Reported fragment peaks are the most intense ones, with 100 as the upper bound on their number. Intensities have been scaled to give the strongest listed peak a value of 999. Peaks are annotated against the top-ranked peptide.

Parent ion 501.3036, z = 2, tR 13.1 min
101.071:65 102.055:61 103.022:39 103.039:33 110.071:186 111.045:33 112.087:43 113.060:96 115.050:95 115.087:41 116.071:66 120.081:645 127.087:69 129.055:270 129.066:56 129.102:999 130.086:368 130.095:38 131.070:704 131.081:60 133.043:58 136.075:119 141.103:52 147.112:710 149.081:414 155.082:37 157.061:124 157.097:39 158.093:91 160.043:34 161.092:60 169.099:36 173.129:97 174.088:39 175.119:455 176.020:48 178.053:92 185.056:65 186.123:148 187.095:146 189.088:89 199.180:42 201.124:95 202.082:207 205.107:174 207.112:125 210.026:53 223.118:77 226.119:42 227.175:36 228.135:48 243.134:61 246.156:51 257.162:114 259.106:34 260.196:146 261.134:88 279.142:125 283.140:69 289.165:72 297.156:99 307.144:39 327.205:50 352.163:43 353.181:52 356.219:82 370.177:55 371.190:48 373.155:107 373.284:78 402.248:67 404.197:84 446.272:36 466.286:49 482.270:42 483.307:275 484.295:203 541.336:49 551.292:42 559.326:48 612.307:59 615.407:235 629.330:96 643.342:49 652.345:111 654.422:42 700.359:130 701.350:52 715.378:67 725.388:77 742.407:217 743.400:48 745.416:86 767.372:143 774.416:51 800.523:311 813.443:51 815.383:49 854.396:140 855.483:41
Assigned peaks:
| m/z | ion |
|---|---|
| 147.112 | y1+ |
| 260.196 | y2+ |
| 373.284 | y3+ |
| 615.407 | y5+ |
| 800.523 | y7+ |
| 202.082 | b2+ |
| 259.106 | b3+ |
| 629.330 | b6+ |
| 742.407 | b7+ |
| 855.483 | b8+ |
| 129.102 | y1-H2O+ |
| 130.086 | y1-NH3+ |
| 185.056 | b2-NH3+ |
| 370.177 | b4-NH3+ |
| 482.270 | b5-H2O+ |
| 725.388 | b7-NH3+ |
| 174.088 | a2+ |
| 356.219 | internal IEL |
| 102.055 | immonium E |
Match: SNGKIELIK
Confidence in the match: high, 99%
Close rivals: n/a
Intensity explained: 32%
Cleavages seen: 6 of 8
Protein match: Eukaryotic translation initiation factor 3 subunit B (Eif3b, Q8JZQ9)
Order taken from the database: S1-N2, I5-E6

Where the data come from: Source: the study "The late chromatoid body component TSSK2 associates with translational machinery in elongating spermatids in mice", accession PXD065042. Species of origin: Mus musculus. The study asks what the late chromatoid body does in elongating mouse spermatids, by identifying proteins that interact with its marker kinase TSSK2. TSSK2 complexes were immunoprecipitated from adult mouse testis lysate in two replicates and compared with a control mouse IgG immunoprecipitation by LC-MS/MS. The sample was digested using trypsin. The spectra come from Q Exactive HF, and fragmentation was by HCD.